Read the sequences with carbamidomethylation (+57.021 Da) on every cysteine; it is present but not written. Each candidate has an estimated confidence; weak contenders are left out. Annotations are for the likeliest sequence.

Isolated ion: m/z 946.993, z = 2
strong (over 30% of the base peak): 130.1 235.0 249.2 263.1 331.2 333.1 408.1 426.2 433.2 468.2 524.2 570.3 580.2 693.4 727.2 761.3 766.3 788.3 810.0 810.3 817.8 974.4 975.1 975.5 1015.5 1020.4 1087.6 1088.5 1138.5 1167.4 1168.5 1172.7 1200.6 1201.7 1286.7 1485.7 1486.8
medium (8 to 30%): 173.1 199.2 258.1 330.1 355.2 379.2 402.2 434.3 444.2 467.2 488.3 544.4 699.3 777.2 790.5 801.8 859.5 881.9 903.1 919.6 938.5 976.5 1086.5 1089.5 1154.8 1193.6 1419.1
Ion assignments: y(3) +CTK = 408.1, y(5) +GD = 580.2, y(6) +I = 693.4, y(8) +LL = 919.6, b(3) +YLR = 433.2, b(7) = 859.5, b(8) +D = 974.4, b(9) +L = 1087.6, b(9)^2 = 544.4, b(10) +L = 1200.6, b(13) +IGD = 1485.7, a(2) = 249.2, b(13) 13C = 1486.8
Likeliest peptide: YLRPTEVDLLIGDCTK - 0.90
Mods: only the fixed ones | Chemical formula: C83H137N21O27S | Monoisotopic mass: 1891.9713 Da | Explained intensity: 24% | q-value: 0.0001 | From protein: GDP-mannose 4,6-dehydratase (gmd, Q118X8) | Taxon: Trichodesmium erythraeum | Measured neutral mass: 1891.971 Da | Residues whose order the peaks leave open: Y1-R3, P4-V7, G12-D13, C14-K16

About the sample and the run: Biological source: Trichodesmium erythraeum IMS101. Recorded for this sample: strain: IMS101. Cleavage enzyme: trypsin. Instrument for these spectra: Orbitrap Fusion. Low-resolution MS/MS; allow 0.5 m/z on fragment masses.